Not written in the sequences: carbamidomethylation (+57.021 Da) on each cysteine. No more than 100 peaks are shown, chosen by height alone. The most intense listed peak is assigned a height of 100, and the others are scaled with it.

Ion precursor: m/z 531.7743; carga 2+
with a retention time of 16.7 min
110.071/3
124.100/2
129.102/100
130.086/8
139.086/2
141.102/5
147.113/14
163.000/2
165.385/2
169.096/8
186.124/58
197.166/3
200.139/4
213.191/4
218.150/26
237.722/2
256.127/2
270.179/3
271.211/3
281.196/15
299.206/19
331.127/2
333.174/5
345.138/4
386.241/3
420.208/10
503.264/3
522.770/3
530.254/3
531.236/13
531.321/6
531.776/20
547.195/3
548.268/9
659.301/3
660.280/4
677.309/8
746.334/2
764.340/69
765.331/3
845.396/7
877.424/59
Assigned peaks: 147.113: y1, 218.150: y2, 333.174: y3, 420.208: y4, 548.268: y5, 677.309: y6, 764.340: y7, 877.424: y8, 503.264: y9²⁺, 186.124: b2, 299.206: b3, 386.241: b4, 845.396: b8, 129.102: y1-H2O, 130.086: y1-NH3, 200.139: y2-H2O, 659.301: y6-H2O, 660.280: y6-NH3, 746.334: y7-H2O, 169.096: b2-NH3, 281.196: b3-H2O, 271.211: a3, 522.770: precursor-H2O²⁺, 531.776: precursor²⁺, 331.127: internal QSD, 345.138: internal SEQ
Proposed peptide: GKISEQSDAK [0.99]
Formula: C43H75N13O18 | Theoretical neutral mass: 1061.5353 Da | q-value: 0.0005 | Source protein: ATP synthase F(1) complex subunit alpha, mitochondrial (Atp5f1a, Q03265) | Location: 530-539 | Organism: Mus musculus | Measured neutral mass: 1061.534 Da | Termini: one end was not made by the enzyme | Residues the ladder does not order: none

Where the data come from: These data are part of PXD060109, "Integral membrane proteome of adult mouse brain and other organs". Biological source: Mus musculus. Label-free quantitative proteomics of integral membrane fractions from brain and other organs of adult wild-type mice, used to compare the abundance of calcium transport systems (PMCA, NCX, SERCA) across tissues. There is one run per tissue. Sample details: genotype: wild type; material: heart; extract: integral membrane fraction (carbonate-extracted); time: adult. The protein sample was treated with trypsin for digestion.